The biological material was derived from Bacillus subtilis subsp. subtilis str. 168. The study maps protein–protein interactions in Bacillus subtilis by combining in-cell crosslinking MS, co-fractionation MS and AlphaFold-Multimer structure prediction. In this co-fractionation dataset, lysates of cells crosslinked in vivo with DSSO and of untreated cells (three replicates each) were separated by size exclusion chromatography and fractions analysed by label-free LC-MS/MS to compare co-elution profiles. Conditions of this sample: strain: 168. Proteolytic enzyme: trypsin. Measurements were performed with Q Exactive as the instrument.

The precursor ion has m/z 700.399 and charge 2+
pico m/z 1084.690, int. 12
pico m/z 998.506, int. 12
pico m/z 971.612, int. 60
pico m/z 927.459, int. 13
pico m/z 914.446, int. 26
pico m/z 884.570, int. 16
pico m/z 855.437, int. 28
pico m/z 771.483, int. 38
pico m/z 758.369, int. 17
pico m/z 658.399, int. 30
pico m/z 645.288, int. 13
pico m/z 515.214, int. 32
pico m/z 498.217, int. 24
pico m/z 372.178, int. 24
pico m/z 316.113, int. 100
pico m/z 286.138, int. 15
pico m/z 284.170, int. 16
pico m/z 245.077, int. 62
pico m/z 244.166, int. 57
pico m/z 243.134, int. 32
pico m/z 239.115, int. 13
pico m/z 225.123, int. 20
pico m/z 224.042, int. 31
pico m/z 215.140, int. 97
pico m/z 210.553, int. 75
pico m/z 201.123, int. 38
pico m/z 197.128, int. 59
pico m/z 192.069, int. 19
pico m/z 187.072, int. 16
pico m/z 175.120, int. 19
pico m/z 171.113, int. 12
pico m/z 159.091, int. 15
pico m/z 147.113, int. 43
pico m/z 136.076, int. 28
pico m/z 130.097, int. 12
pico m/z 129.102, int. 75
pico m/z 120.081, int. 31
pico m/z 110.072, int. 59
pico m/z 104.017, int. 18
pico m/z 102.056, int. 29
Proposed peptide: DEALSLIANGLRK (high, 99%)
Modifications: none | Calculated monoisotopic mass: 1398.7831 Da | Intensity explained: 37% | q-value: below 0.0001 | From protein: Gamma-glutamyl phosphate reductase (proA, P39821) | Position in protein: 27-39
Peak identities:
- 102.056: immonium E
- 129.102: y(1)-H2O
- 147.113: y(1)
- 245.077: b(2)
- 316.113: b(3)
- 498.217: b(5)-H2O
- 658.399: y(6)
- 771.483: y(7)
- 884.570: y(8)
- 971.612: y(9)
- 1084.690: y(10)